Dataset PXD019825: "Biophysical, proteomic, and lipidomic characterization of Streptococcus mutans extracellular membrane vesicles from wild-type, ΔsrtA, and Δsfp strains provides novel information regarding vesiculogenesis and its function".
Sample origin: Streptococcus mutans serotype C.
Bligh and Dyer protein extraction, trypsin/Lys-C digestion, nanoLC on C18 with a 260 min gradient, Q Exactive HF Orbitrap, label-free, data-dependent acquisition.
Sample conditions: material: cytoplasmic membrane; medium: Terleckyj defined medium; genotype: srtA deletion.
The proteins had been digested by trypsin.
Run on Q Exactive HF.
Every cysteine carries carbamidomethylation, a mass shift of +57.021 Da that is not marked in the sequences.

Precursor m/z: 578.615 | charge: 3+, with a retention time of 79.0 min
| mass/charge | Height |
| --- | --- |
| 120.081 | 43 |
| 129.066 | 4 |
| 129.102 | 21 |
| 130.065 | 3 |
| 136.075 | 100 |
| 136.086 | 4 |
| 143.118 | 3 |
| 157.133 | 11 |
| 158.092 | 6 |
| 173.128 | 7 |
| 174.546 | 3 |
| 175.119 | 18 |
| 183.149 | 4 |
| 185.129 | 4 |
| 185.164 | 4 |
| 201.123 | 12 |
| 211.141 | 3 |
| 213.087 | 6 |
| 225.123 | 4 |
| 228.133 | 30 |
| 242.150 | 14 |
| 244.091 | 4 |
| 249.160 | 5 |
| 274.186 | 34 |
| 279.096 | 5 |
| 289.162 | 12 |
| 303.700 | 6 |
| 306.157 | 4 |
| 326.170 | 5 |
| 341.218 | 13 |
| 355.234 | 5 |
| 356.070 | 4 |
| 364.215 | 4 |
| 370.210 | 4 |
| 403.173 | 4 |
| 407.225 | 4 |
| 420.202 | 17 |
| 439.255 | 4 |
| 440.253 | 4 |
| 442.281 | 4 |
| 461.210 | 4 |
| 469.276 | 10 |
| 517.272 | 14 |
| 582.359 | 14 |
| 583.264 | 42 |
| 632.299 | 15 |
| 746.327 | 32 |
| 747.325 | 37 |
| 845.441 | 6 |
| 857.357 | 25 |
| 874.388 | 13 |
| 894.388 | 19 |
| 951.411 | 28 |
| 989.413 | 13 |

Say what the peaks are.
136.075 Y immonium, 158.092 y1-NH3, 175.119 y1, 228.133 b2, 242.150 QL internal, 244.091 DQ internal, 279.096 YD internal, 306.157 y2, 341.218 b3, 355.234 LQI internal, 370.210 QLQ internal, 403.173 y3-NH3, 420.202 y3, 469.276 b4, 582.359 b5, 583.264 y4, 746.327 y5, 857.357 y6-NH3, 874.388 y6, 989.413 y7

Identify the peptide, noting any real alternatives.
VQLQIYDQYYNMR
Confidence: 99%